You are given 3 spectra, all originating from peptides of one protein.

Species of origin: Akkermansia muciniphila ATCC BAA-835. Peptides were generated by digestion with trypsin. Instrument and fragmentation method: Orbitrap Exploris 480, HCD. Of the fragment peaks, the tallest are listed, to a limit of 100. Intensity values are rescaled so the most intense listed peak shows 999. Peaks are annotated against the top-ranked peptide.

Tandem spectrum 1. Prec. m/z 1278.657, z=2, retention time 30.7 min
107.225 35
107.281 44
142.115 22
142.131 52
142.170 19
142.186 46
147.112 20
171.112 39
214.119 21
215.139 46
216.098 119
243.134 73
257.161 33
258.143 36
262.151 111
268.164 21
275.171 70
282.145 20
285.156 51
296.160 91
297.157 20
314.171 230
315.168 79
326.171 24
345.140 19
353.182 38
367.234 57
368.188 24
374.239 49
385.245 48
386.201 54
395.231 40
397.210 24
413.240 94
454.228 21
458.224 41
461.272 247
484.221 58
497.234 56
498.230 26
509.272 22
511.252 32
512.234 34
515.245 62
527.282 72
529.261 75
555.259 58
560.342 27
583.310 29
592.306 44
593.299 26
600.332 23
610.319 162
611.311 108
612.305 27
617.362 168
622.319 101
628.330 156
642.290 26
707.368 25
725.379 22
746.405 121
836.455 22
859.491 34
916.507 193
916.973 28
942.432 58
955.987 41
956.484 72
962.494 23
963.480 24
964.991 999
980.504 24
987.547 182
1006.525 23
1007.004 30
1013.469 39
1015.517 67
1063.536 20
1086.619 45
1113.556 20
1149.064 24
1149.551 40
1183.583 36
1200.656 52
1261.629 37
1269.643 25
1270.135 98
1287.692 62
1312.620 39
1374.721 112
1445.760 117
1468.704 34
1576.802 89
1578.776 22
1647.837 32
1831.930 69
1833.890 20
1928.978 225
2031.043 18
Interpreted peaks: 147.112 y1 | 275.171 y2 | 374.239 y3 | 461.272 y4 | 560.342 y5 | 617.362 y6 | 746.405 y7 | 859.491 y8 | 916.507 y9 | 987.547 y10 | 1086.619 y11 | 1200.656 y12 | 1287.692 y13 | 1374.721 y14 | 1445.760 y15 | 1576.802 y16 | 1647.837 y17 | 1831.930 y19 | 1928.978 y20 | 964.991 y20++ | 1015.517 y21++ | 243.134 b2 | 314.171 b3 | 413.240 b4 | 527.282 b5 | 628.330 b6 | 725.379 b7 | 980.504 b10 | 257.161 y2-H2O | 258.143 y2-NH3 | 600.332 y6-NH3 | 955.987 y20-H2O++ | 956.484 y20-NH3++ | 1007.004 y21-NH3++ | 1063.536 y22-H2O++ | 1113.556 y23-NH3++ | 1149.064 y24-NH3++ | 296.160 b3-H2O | 395.231 b4-H2O | 509.272 b5-H2O | 610.319 b6-H2O | 707.368 b7-H2O | 962.494 b10-H2O | 963.480 b10-NH3 | 215.139 a2 | 385.245 a4 | 1269.643 prec-H2O++ | 1270.135 prec-NH3++ | 171.112 int. AV | 214.119 int. VN | 216.098 int. NT | 282.145 int. PPS | 285.156 int. AVN | 297.157 int. VNT-H2O | 315.168 int. VNT | 353.182 int. PPSA | 386.201 int. AVNT | 484.221 int. PPSAM | 555.259 int. PPSAMA
Proposed peptide: EIAVNTPPSAMASSNVAGLEGVSVQK - 99%
Probable second peptide in the scan: MQPLDATGYENDGGTAVTLPAGYSK (2+, m/z 1278.60): 397.210 y3 | 454.228 y4 | 622.319 y6 | 836.455 y8

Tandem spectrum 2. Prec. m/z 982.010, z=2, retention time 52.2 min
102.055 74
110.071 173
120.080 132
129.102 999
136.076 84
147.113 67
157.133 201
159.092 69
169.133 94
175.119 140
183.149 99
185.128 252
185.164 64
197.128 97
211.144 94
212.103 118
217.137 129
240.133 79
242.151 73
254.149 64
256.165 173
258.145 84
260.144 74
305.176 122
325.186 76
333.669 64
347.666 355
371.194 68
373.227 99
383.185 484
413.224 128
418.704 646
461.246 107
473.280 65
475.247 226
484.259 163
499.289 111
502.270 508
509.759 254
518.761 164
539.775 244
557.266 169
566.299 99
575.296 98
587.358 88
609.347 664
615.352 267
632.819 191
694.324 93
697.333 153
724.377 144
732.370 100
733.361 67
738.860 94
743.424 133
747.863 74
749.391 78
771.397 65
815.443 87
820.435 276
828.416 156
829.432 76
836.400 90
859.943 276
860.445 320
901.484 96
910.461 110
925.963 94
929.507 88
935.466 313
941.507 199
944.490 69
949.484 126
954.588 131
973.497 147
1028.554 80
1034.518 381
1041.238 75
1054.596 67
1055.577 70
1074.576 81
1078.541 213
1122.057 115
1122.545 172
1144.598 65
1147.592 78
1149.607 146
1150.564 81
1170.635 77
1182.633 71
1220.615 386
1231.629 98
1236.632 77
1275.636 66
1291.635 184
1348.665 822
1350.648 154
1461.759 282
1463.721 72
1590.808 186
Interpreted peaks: 175.119 y1 | 473.280 y4 | 749.391 y6 | 820.435 y7 | 935.466 y8 | 1034.518 y9 | 1220.615 y10 | 1291.635 y11 | 1348.665 y12 | 1461.759 y13 | 1590.808 y14 | 859.943 y15++ | 373.227 b3 | 502.270 b4 | 615.352 b5 | 743.424 b7 | 929.507 b8 | 1028.554 b9 | 732.370 y6-NH3 | 484.259 b4-H2O | 217.137 a2 | 587.358 a5 | 973.497 prec-NH3++ | 242.151 int. IGA | 371.194 int. EQL | 102.055 Imm-E | 120.080 Imm-F | 159.092 Imm-W | 860.445 y15++ M+1
Proposed peptide: LMKEIGAWVDAFEQLGR - 99%

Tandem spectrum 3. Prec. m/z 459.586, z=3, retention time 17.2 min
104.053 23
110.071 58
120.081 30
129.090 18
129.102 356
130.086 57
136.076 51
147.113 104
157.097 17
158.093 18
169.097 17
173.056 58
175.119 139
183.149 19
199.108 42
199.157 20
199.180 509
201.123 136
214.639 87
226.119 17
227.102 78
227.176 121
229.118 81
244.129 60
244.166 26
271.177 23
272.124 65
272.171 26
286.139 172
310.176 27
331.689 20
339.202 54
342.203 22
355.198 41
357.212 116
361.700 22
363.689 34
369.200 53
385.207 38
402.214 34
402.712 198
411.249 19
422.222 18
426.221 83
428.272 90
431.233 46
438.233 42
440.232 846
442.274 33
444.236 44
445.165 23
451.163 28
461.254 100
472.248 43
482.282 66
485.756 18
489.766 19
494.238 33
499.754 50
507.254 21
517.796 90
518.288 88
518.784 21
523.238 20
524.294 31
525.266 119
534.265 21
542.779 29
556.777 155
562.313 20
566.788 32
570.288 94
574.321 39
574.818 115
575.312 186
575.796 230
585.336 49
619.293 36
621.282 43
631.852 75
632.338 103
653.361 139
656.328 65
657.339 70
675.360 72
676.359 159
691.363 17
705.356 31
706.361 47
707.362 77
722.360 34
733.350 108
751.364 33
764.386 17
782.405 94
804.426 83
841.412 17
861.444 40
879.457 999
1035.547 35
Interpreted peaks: 147.113 y1 | 310.176 y2 | 438.233 y4 | 525.266 y5 | 653.361 y6 | 782.405 y7 | 879.457 y8 | 440.232 y8++ | 489.766 y9++ | 1035.547 y10 | 575.796 y11++ | 632.338 y12++ | 227.176 b2 | 342.203 b3 | 129.102 y1-H2O | 130.086 y1-NH3 | 507.254 y5-H2O | 764.386 y7-H2O | 861.444 y8-H2O | 566.788 y11-H2O++ | 461.254 b9-H2O++ | 199.180 a2 | 157.097 int. GV | 173.056 int. DG | 199.108 int. PE-CO | 201.123 int. LD-CO | 227.102 int. PE | 229.118 int. LD | 272.124 int. DGV | 286.139 int. LDG | 355.198 int. PEK | 385.207 int. LDGV | 570.288 int. PEKSGA | 136.076 Imm-Y
Proposed peptide: LLDGVPEKSGAYK - 99%
Probable second peptide in the scan: RVSELHEFNPM[+15.9949]LGHR (4+, m/z 460.23): 175.119 y1 | 369.200 y3 | 472.248 b4 | 482.282 y4 | 585.336 b5

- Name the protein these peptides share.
  Hyalurononglucosaminidase (Amuc_0052, B2ULA9).

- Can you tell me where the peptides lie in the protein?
  LLDGVPEKSGAYK (62-74), LMKEIGAWVDAFEQLGR (491-507), EIAVNTPPSAMASSNVAGLEGVSVQK (714-739).

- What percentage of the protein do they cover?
  56 of 953 residues (6%).